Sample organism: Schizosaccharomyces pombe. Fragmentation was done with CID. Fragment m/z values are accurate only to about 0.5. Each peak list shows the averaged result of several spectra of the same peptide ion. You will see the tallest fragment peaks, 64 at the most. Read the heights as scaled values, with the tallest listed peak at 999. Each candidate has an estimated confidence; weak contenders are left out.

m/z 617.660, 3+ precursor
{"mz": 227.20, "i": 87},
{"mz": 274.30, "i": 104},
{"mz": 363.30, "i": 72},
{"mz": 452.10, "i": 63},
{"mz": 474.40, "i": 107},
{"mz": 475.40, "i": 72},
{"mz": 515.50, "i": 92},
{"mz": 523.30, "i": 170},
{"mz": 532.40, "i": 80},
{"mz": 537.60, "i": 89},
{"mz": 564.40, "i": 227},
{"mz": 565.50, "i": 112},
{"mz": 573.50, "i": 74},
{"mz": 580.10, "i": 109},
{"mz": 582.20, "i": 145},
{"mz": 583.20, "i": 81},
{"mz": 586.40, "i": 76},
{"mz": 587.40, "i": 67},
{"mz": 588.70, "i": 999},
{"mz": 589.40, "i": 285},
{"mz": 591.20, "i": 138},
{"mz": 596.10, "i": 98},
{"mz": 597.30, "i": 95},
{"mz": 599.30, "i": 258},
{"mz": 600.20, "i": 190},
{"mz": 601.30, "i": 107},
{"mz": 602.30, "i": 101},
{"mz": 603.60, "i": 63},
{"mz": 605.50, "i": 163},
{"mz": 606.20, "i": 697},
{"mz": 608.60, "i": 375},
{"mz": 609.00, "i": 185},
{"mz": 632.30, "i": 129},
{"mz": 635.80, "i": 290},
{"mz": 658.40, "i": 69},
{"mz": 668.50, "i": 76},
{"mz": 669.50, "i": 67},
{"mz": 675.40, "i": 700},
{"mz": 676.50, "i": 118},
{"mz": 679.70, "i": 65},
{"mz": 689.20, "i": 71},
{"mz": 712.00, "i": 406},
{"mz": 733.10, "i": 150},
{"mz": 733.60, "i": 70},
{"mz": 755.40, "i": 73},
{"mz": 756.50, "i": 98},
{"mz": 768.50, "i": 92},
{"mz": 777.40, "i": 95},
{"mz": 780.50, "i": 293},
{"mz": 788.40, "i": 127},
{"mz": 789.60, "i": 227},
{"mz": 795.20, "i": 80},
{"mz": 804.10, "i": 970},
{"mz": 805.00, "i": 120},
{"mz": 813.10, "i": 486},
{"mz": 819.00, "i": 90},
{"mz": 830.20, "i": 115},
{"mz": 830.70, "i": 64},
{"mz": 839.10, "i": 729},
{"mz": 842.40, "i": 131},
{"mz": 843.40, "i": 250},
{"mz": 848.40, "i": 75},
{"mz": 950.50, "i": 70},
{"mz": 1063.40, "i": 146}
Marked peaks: [(588.70, "b12++"), (804.10, "y16-H2O++"), (839.10, "b17++"), (675.40, "y6+"), (813.10, "y16++"), (780.50, "b16-H2O++"), (789.60, "b16++"), (523.30, "b11-H2O++"), (733.10, "b15++"), (1063.40, "b11+"), (632.30, "b13++"), (788.40, "y7+"), (676.50, "y6+ M+1"), (474.40, "y4+"), (274.30, "y2+"), (777.40, "b8+ or y15++"), (227.20, "b2+"), (532.40, "b11++"), (848.40, "b9+"), (573.50, "y11++"), (658.40, "y6-NH3+"), (452.10, "y8++")]
Call: LIASSSM(+15.99)AATNLSNSLVR
Confidence in the match: high
Alternatives: none
Chemical formula: C76H135N23O28S
Theoretical neutral mass: 1849.9568 Da
Share of listed intensity explained: 49%
Bond coverage: 11 of 17
From protein: Protein lsb5 (lsb5, P87308)
Position in protein: 168-185
Organism: Schizosaccharomyces pombe